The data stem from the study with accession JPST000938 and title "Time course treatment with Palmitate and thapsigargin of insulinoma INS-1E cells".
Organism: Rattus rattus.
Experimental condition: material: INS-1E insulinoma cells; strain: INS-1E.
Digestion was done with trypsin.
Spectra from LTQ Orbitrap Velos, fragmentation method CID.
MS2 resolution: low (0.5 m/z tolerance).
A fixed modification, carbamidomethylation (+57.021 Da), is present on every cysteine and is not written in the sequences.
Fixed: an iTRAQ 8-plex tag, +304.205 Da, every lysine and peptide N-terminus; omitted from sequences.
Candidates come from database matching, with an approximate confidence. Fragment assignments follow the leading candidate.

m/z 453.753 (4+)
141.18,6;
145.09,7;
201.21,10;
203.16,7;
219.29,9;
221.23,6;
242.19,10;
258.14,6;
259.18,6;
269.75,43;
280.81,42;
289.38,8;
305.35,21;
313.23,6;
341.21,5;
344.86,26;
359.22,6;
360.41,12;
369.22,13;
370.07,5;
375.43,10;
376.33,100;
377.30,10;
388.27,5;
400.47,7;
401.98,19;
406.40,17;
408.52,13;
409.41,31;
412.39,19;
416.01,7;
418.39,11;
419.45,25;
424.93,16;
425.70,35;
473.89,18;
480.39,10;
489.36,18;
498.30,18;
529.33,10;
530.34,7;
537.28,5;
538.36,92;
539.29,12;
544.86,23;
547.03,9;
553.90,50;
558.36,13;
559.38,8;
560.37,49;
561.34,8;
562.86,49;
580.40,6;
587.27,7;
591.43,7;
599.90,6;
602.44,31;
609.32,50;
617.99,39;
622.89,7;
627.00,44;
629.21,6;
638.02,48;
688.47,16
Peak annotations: y2 +SK 538.36 | y2²⁺ 269.75 | y3 +A 609.32 | y3²⁺ 305.35 | y4²⁺ +Q 369.22 | y6²⁺ +EE 498.30 | y7²⁺ +E 562.86 | y8²⁺ +Q 627.00 | b1 +A 376.33 | b3 +AL 560.37 | b4 +Q 688.47 | b5²⁺ +E 409.41 | b6²⁺ +E 473.89 | b8²⁺ +EQ 602.44 | b9²⁺ +A 638.02 | y3-H2O 591.43 | b7-H2O²⁺ 529.33 | b1 isotope 377.30 | y2 isotope 539.29 | b3 isotope 561.34
Candidate sequences: {"AALQEEEQASK": 0.99}
Formula: C63[13C]14H130N20[15N]2O27; Calculated monoisotopic mass: 1810.9886 Da; Explained intensity: 54%; Neutral mass: 1810.983 Da; Order not fixed by the main ion series: A2-L3, S10-K11